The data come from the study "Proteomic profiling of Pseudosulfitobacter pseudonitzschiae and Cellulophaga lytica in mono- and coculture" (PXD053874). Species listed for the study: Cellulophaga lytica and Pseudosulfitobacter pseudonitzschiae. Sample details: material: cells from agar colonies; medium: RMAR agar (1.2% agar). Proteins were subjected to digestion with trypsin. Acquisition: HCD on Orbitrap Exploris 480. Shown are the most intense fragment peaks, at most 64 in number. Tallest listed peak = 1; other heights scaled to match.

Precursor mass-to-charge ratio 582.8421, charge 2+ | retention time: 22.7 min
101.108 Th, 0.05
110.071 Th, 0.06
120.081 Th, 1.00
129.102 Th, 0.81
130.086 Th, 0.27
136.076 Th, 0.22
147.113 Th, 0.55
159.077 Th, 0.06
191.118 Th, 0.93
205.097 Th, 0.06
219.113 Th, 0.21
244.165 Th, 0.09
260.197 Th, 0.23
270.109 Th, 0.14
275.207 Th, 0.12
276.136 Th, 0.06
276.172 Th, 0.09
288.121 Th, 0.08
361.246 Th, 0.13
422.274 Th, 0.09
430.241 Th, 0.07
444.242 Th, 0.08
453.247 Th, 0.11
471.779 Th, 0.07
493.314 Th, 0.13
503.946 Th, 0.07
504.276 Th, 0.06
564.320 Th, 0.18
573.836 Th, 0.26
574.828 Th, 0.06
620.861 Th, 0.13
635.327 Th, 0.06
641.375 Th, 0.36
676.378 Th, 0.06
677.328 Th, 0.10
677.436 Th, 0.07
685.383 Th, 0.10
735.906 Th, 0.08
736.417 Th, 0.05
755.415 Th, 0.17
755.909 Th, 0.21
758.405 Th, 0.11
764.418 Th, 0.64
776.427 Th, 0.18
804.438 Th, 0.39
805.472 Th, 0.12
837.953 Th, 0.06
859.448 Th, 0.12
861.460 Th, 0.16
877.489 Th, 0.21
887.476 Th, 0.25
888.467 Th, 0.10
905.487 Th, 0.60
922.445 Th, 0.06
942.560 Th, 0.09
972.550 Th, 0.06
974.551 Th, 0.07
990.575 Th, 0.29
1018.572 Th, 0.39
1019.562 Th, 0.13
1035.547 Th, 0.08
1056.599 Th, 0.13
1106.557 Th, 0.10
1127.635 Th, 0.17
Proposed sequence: RNISLGYTLK (70%) or another sequence or form (30%)
Peak identities:
| m/z | ion |
|---|---|
| 101.108 | imm. K |
| 129.102 | y1-18 |
| 130.086 | y1-17 |
| 136.076 | imm. Y |
| 147.113 | y1 |
| 260.197 | y2 |
| 361.246 | y3 |
| 444.242 | b8-18^2 |
| 453.247 | b8^2 |
| 573.836 | p-18^2 |
| 641.375 | b6 |
| 764.418 | y7-17 |
| 804.438 | b7 |
| 877.489 | a8 |
| 887.476 | b8-18 |
| 888.467 | b8-17 |
| 905.487 | b8 |
| 990.575 | a9 |
| 1018.572 | b9 |